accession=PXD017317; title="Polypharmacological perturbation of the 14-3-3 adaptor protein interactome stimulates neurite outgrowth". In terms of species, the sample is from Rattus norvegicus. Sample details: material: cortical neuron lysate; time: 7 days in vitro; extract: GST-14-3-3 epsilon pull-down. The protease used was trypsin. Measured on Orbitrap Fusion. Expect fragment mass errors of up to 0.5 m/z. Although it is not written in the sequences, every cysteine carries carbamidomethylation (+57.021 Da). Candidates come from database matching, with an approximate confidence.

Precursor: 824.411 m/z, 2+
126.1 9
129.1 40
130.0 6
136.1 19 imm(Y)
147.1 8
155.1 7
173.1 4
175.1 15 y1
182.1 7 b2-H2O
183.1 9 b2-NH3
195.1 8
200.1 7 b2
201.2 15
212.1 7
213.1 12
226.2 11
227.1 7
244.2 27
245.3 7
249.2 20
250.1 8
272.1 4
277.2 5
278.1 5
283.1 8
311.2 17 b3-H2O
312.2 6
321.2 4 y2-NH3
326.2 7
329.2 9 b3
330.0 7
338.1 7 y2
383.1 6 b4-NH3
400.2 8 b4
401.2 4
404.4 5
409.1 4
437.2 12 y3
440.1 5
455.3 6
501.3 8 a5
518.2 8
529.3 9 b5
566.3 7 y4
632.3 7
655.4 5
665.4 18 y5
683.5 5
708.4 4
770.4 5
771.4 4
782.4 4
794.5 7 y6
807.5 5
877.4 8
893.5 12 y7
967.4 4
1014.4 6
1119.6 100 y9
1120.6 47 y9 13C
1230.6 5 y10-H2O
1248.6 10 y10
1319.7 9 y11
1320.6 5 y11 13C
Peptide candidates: {"KAEAEPEVEVEVYR": 0.99}
PTMs: none
Chemical formula: C72H114N18O26
Observed mass: 1646.807 Da